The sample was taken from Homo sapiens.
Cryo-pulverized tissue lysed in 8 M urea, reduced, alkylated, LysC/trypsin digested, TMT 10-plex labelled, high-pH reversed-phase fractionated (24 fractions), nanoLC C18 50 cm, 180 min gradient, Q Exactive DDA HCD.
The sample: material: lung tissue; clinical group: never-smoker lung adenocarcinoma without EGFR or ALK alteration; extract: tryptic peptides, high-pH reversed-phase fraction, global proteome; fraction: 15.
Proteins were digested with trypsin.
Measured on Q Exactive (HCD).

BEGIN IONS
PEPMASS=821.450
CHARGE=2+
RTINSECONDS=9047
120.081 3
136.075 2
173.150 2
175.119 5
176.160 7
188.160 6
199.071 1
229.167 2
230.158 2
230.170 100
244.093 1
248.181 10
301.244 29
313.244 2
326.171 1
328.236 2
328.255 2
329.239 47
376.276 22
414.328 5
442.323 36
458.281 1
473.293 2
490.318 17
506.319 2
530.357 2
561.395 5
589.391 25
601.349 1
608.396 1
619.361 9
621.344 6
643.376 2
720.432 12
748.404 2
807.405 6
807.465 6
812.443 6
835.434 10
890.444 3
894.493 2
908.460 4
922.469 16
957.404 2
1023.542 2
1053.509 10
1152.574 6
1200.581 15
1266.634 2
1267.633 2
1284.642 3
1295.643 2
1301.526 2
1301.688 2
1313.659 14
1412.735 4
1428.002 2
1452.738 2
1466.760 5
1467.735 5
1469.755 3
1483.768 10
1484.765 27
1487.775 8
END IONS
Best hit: [TMT6plex]-VLFMSSEENK[TMT6plex]
Posterior probability: 0.99
Source protein: Glycoprotein-N-acetylgalactosamine 3-beta-galactosyltransferase 1 (C1GALT1, Q9NS00)
Location: 118-127
Measured neutral mass: 1640.885 Da
Order not shown by the fragments: none
Assignments: imm(F) (120.08), cleaved tag (230.17), int. EN (244.09), a1 (301.24), b1 (329.24), y1 (376.28), a2 (414.33), b2 (442.32), y2-NH3 (473.29), y2 (490.32), a3 (561.40), b3 (589.39), y3-H2O (601.35), y3 (619.36), b4 (720.43), y4 (748.40), b5 (807.47), prec-H2O^2 (812.44), y5 (835.43), b6 (894.49), y6 (922.47), b7 (1023.54), y7 (1053.51), b8 (1152.57), y8 (1200.58), b9 (1266.63), b9 isotope (1267.63), y9-H2O (1295.64), y9 (1313.66)